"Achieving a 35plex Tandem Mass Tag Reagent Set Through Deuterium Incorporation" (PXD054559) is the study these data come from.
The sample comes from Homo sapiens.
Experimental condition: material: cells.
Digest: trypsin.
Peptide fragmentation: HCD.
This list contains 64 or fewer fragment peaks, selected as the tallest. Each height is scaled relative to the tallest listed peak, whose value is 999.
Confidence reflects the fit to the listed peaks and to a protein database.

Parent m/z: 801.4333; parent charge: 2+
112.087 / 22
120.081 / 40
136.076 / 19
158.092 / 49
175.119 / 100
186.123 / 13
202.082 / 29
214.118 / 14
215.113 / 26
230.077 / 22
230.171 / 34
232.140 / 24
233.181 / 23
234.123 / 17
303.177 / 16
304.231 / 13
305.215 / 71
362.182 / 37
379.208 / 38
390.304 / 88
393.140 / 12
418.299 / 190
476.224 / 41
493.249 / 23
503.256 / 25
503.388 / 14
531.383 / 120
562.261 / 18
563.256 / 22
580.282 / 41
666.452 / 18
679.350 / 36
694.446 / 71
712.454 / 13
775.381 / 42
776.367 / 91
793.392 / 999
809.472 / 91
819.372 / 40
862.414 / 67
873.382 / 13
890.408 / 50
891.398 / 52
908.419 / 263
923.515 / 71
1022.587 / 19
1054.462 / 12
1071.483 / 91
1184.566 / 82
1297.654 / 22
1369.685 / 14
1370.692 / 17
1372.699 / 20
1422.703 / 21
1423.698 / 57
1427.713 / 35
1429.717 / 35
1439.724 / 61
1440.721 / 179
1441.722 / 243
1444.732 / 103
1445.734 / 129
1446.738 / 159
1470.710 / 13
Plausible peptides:
  (tmtpro)-LLYN(deam)NVSNFGR: 0.99
Formula: C66[13C]7H113N17[15N]2O21; Error: -0.8 ppm; Share of listed intensity explained: 69%; Backbone bonds with an ion: 10 of 10; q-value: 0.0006; Source protein: Clathrin heavy chain 1 (CLTC, Q00610); Location: 1216-1226; Species: Homo sapiens; Observed mass: 1600.852 Da; Stretches of unproven order: none
Assigned peaks: 793.392: y7+, 908.419: y8+, 418.299: b1+, 531.383: b2+, 175.119: y1+, 1071.483: y9+, 809.472: b4+, 776.367: y7-NH3+, 390.304: a1+, 1184.566: y10+, 923.515: b5+, 694.446: b3+, 305.215: cleaved tag, 891.398: y8-NH3+, 890.408: y8-H2O+, 158.092: y1-NH3+, 775.381: y7-H2O+, 580.282: y5+, 476.224: y4-NH3+, 120.081: F immonium, 379.208: y3+, 362.182: y3-NH3+, 679.350: y6+, 202.082: int(SN), 215.113: y2-NH3+, 232.140: y2+, 493.249: y4+, 563.256: y5-NH3+, 112.087: R-NH3 immonium, 230.077: int(N(deam)N), 1022.587: b6+, 136.076: Y immonium, 666.452: a3+, 214.118: int(NV), 503.388: a2+, 186.123: int(NV-CO), 393.140: int(YN(deam)N), 1054.462: y9-NH3+